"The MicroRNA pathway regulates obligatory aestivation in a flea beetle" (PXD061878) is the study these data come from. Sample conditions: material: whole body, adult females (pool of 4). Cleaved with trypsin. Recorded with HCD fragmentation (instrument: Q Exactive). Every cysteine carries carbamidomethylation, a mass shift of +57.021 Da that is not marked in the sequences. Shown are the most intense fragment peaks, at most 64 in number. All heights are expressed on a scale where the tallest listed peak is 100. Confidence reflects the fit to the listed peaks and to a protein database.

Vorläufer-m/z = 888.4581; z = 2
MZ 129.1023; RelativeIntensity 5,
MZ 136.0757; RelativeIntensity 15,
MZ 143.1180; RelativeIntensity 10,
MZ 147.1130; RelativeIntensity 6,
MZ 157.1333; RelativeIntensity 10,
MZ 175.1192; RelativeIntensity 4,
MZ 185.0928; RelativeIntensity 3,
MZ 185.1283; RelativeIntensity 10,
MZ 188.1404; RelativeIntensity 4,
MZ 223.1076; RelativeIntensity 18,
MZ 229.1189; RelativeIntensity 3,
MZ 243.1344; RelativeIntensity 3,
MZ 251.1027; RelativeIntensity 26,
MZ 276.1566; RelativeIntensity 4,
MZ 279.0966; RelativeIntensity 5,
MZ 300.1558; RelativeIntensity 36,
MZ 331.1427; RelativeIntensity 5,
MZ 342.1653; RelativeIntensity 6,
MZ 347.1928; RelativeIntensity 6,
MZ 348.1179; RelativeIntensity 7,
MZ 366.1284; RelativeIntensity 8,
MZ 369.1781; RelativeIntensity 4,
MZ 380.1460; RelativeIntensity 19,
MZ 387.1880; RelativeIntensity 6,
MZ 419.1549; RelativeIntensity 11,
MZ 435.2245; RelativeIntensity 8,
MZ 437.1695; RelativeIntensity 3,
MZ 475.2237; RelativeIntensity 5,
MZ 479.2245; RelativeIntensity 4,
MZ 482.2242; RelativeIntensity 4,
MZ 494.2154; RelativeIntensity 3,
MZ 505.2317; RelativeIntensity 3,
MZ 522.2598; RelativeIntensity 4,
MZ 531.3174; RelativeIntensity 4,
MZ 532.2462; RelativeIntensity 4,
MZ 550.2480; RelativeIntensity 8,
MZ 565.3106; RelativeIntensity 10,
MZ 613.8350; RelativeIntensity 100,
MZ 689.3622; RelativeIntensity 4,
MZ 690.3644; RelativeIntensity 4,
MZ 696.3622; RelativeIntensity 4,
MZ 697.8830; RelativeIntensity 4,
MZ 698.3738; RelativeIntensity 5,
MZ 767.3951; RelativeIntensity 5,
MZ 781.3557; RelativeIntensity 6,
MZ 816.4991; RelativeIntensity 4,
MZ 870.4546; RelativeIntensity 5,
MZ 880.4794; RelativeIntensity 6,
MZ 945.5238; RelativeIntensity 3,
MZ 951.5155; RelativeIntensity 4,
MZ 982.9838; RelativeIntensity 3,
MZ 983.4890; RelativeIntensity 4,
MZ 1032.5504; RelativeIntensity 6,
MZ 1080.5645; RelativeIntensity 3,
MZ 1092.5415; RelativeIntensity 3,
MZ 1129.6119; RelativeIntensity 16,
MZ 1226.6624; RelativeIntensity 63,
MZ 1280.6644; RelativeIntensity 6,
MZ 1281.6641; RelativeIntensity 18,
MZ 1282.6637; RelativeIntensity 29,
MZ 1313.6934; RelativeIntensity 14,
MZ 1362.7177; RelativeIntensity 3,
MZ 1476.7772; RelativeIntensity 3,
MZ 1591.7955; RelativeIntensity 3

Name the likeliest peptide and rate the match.
ALDYSPPSAETLALAEK
Estimated probability: 99%

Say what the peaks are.
y1-H2O = 129.1023, immonium Y = 136.0757, y1 = 147.1130, a2 = 157.1333, int SP = 185.0928, b2 = 185.1283, int YS-CO = 223.1076, int LD = 229.1189, int YS = 251.1027, y2 = 276.1566, int DY = 279.0966, b3 = 300.1558, y3 = 347.1928, int DYS-H2O = 348.1179, int DYS = 366.1284, int SPPS = 369.1781, int PPSAE = 482.2242, a5 = 522.2598, y5 = 531.3174, b5-H2O = 532.2462, b5 = 550.2480, y11²⁺ = 565.3106, y12²⁺ = 613.8350, y9 = 945.5238, y10 = 1032.5504, y11 = 1129.6119, y12 = 1226.6624, y13 = 1313.6934, y14 = 1476.7772, y15 = 1591.7955

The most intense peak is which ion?
The peak at m/z 613.8350 is y12²⁺: the last 12 residues (PPSAETLALAEK), charge 2+.

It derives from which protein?
CRAL-TRIO domain-containing protein (PSYICH_LOCUS7455, A0A9P0GCG0), residues 6 to 22.

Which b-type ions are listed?
b2, b3 and b5.